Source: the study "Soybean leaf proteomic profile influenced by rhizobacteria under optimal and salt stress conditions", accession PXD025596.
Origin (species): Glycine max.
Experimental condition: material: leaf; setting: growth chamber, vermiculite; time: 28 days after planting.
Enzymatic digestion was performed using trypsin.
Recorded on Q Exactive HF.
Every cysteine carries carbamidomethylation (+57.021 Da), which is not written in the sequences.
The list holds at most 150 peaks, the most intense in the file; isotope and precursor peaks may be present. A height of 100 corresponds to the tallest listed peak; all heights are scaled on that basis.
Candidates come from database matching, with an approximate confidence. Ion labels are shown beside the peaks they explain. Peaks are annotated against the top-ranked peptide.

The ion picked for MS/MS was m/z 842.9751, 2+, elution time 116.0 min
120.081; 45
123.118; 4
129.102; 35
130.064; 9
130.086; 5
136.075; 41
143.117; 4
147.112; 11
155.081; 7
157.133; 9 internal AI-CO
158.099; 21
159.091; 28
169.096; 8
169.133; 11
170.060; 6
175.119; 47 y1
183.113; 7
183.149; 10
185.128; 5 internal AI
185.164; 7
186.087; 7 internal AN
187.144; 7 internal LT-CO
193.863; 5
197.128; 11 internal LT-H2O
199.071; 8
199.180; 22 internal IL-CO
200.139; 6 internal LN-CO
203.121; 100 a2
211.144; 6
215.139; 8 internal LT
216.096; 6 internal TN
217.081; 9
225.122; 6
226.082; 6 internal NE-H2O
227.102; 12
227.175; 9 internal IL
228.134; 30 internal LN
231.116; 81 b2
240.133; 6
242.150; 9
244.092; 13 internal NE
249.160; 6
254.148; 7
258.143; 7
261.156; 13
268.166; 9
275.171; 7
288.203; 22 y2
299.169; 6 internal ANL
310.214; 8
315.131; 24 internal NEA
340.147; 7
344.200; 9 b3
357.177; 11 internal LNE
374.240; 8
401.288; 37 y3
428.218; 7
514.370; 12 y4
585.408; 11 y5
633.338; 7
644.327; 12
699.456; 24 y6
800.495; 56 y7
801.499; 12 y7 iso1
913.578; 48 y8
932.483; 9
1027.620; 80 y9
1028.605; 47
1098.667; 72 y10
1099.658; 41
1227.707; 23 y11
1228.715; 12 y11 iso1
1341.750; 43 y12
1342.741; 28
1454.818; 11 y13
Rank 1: MVLNEANLTNAILLR (99%)
Error: +0.9 ppm | Share of listed intensity explained: 62% | Bonds covered: 13 of 14 | Protein: Thylakoid lumenal protein TL20.3, chloroplastic (LOC100805220, I1LGM5) | Protein positions: 160-174 | Neutral mass: 1683.936 Da | Order taken from the database: M1-V2